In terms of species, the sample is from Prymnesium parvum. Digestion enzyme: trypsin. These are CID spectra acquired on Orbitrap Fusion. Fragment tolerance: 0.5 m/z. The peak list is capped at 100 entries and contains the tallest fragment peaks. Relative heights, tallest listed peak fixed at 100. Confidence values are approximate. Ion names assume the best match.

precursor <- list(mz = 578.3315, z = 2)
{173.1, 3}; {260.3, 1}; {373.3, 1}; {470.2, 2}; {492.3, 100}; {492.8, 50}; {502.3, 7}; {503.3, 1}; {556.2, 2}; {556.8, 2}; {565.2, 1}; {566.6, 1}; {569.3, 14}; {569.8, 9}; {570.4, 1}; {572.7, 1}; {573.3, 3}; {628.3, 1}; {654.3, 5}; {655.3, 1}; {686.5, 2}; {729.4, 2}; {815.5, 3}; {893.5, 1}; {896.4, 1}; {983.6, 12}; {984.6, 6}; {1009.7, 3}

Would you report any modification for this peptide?
Nope.

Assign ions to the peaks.
173.1	b2
373.3	y3
492.3	y9++
502.3	y4
503.3	y4 iso1
556.2	y5-NH3
569.3	precursor-H2O++
573.3	y5
654.3	b7
655.3	b7 iso1
815.5	y7
983.6	y9
984.6	y9 iso1
1009.7	b10

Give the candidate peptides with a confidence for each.
ATPAELAEILK
Confidence: 99%

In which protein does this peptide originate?
EamA domain-containing protein (AB1Y20_014532, A0AB34IEM2), residues 82 to 92.